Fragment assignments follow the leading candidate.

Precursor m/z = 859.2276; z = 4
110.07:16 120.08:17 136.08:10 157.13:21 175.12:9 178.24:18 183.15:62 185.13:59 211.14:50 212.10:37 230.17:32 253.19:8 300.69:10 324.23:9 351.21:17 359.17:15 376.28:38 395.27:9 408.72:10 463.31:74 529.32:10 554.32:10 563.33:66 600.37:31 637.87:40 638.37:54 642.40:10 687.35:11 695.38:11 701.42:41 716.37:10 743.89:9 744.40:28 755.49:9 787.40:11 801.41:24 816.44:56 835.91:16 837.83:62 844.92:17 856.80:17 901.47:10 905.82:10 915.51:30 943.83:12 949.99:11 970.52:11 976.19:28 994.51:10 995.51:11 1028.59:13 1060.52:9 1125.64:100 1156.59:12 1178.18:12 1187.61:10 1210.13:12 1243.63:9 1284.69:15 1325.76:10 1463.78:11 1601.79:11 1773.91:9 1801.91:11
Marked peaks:
m/z 110.07: H immonium
m/z 120.08: F immonium
m/z 157.13: a2
m/z 183.15: int(LP-CO)
m/z 185.13: b2
m/z 211.14: int(LP)
m/z 212.10: int(PN)
m/z 230.17: whole tag
m/z 300.69: y3++
m/z 324.23: int(LPL)
m/z 351.21: y4++
m/z 359.17: int(PNF)
m/z 376.28: y1
m/z 395.27: b4
m/z 408.72: y5++
m/z 463.31: y2
m/z 554.32: y8-H2O++
m/z 563.33: y8++
m/z 600.37: y3
m/z 701.42: y4
m/z 816.44: y5
m/z 856.80: y21+++
m/z 905.82: y22+++
m/z 915.51: y6
m/z 943.83: y23+++
m/z 976.19: y24+++
m/z 1028.59: y7
m/z 1125.64: y8
m/z 1284.69: y21++
m/z 1325.76: y10
m/z 1463.78: y24++
Assignment: IALPLPNFSSLNLRETNLDSLPLVDTHSK[+229.1629], probability 0.99
Mods: a TMT 6/10/11-plex tag on K29
Elemental formula: C151[13C]4H254N39[15N]O47
Monoisotopic mass: 3432.8820 Da
Intensity explained: 64%
Bonds covered: 15 of 28
From protein: Vimentin (VIM, A0ABI7YXG4)
Taxon: Felis catus
Stretches of unproven order: I1-A2, L3-P4, S9-D19, S20-L21

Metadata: The sample is from Felis catus. Conditions of this sample: material: kidney medulla. The peptides come from proteins digested with trypsin. The instrument was Orbitrap Fusion Lumos.